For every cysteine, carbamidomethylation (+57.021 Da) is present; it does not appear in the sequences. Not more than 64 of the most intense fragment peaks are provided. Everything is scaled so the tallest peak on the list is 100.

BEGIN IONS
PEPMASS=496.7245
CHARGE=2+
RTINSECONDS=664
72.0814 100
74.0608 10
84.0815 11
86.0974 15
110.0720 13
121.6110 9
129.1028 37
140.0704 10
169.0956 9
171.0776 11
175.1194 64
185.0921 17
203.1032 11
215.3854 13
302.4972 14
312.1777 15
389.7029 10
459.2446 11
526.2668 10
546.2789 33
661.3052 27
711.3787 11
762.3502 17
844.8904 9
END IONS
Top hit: ETTDSFHR (prob. 0.99)
Modifications: none
Elemental formula: C41H61N13O16
Theoretical neutral mass: 991.4359 Da
Error: -1.5 ppm
Intensity explained: 41%
Bonds covered: 6 of 7
Organism: Homo sapiens
Precursor neutral mass: 991.434 Da
Identified fragments: y1 +R (175.1194), y2 +H (312.1777), y3 +F (459.2446), y4 +S (546.2789), y5 +D (661.3052), y6 +T (762.3502), a2 (203.1032), immonium T (74.0608), immonium H (110.0720)

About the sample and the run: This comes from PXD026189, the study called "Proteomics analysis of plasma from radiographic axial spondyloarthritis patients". The biological source of the sample is Homo sapiens. Plasma proteomics of biologic-naive axial spondyloarthritis patients before and during treatment with the TNF inhibitor adalimumab, sampled at baseline, day 3-5, week 2 and week 14. Patients were classified as responders or non-responders by ASAS20 at week 14 to find markers of treatment effect and response. Recorded for this sample: material: depleted plasma; treatment: adalimumab; clinical group: axial spondyloarthritis, responder. The proteins were cleaved with trypsin. Recorded on Q Exactive HF.